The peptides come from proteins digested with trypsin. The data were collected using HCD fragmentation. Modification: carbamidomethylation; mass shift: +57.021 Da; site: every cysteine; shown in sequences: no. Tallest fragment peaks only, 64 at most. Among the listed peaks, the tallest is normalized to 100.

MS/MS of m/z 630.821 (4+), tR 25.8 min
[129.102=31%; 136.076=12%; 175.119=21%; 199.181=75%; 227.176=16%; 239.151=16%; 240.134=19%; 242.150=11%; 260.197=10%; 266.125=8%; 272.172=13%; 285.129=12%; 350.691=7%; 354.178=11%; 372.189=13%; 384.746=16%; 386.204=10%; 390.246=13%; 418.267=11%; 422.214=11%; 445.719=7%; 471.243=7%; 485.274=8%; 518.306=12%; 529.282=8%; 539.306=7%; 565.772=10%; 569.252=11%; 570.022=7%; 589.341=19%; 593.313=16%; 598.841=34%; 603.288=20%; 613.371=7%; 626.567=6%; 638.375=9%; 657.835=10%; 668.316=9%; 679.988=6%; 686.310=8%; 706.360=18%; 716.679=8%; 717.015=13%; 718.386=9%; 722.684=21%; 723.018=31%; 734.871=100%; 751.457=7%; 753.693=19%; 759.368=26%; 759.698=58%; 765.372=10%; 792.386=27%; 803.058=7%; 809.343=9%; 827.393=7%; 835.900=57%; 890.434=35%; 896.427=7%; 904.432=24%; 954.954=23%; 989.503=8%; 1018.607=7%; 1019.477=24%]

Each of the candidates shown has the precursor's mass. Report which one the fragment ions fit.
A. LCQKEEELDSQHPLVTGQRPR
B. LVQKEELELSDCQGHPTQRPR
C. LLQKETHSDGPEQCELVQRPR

Choice C, LLQKETHSDGPEQCELVQRPR.

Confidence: 99%
Peaks accounted for: 734.871 y12 2+ | 199.181 a2 | 835.900 y14 2+ | 723.018 y18 3+ 13C | 792.386 y13 2+ | 1019.477 y17 2+ | 904.432 y15 2+ | 954.954 y16 2+ | 722.684 y18 3+ | 175.119 y1 | 603.288 y15 3+ | 706.360 y11 2+ | 227.176 b2 | 593.313 y9 2+ | 384.746 y6 2+ | 272.172 y2 | 242.150 internal LQ | 386.204 internal QKE | 765.372 y19 3+ | 657.835 y10 2+ | 638.375 y5-NH3 | 529.282 y8 2+ | 471.243 y11 3+ | 751.457 y6-NH3 | 539.306 y4-NH3 | 827.393 y14-NH3 2+ | 803.058 y20 3+ | 679.988 y17 3+ | 626.567 precursor-NH3 4+